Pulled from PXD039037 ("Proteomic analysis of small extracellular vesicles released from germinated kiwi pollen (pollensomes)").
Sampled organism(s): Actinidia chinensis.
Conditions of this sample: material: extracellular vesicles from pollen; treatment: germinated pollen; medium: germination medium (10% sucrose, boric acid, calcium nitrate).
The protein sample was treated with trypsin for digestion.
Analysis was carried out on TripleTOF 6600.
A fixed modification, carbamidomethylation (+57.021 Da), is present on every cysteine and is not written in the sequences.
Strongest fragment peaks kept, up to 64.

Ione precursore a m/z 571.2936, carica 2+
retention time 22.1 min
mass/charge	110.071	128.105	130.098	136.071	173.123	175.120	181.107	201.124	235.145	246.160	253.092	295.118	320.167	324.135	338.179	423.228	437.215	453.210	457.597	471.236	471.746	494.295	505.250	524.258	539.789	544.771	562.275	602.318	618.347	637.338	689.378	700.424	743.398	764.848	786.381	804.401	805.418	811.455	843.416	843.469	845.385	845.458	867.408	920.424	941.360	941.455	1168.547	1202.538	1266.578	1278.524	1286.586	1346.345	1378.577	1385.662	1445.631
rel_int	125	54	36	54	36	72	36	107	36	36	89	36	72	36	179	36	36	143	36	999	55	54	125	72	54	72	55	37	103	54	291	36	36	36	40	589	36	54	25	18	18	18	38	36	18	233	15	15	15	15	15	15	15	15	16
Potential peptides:
  SIHDALCVAR (high, 99%)
PTMs: only the fixed ones
Error: +1.5 ppm
Share of listed intensity explained: 72%
Order not fixed by the main ion series: S1-I2, C7-V8
Annotated peaks:
| m/z | ion |
|---|---|
| 110.071 | imm H |
| 175.120 | y1 |
| 201.124 | b2 |
| 246.160 | y2 |
| 253.092 | HD internal |
| 320.167 | b3-H2O |
| 338.179 | b3 |
| 437.215 | IHDA internal |
| 453.210 | b4 |
| 471.236 | y8++ |
| 505.250 | y4 |
| 618.347 | y5 |
| 637.338 | b6 |
| 689.378 | y6 |
| 786.381 | y7-H2O |
| 804.401 | y7 |
| 941.455 | y8 |